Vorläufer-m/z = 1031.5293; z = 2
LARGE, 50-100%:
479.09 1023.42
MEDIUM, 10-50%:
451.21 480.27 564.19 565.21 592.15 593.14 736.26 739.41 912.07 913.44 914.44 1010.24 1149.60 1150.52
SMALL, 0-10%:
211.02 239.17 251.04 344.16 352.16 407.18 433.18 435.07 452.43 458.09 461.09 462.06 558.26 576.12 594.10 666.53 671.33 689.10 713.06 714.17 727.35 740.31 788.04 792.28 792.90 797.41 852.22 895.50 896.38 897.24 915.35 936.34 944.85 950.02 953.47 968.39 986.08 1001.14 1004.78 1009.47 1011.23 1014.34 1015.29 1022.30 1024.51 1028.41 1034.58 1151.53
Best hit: [-17.0265]-QETHLPVFVDVTHSTGRR 0.99
PTMs: cyclisation to pyroglutamate on the N-terminus
Calculated monoisotopic mass: 2061.0392 Da
Bond coverage: 5 of 17
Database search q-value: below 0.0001
Protein match: Protein AroA(G) (aroA, P39912)
Residues: 284-301
Species: Bacillus subtilis
Precursor neutral mass: 2061.044 Da
Order not shown by the fragments: Q1-H4, P6-V9, V11-H13, S14-R18
Identified fragments: y_5 at 576.12, y_8 at 913.44, y_9 at 1028.41, y_13^2 at 736.26, b_4 at 479.09, b_5 at 592.15, b_9 at 1034.58, b_10 at 1149.60, y_5-H2O at 558.26, y_7-NH3 at 797.41, y_8-H2O at 895.50, b_4-H2O at 461.09, b_6-H2O at 671.33, a_4 at 451.21, a_5 or y_10^2 at 564.19, precursor-NH3^2 at 1023.42, b_4 iso1 at 480.27, y_8 iso1 at 914.44, b_10 iso1 at 1150.52

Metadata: Organism(s): Bacillus subtilis subsp. subtilis NCIB 3610 = ATCC 6051 = DSM 10. Cell pellets lysed in 6 M guanidine HCl with heating, methanol precipitation, reduction/alkylation (TCEP/CAA) in urea, overnight trypsin digestion, Strata-X desalting; peptides analysed by nanoLC-MS/MS on Orbitrap instruments. Sample details: strain: NCIB 3610; material: pellicle biofilm cells; time: 32 h. Proteolysis: trypsin. The method of fragmentation was HCD. Fragment tolerance: 0.5 m/z.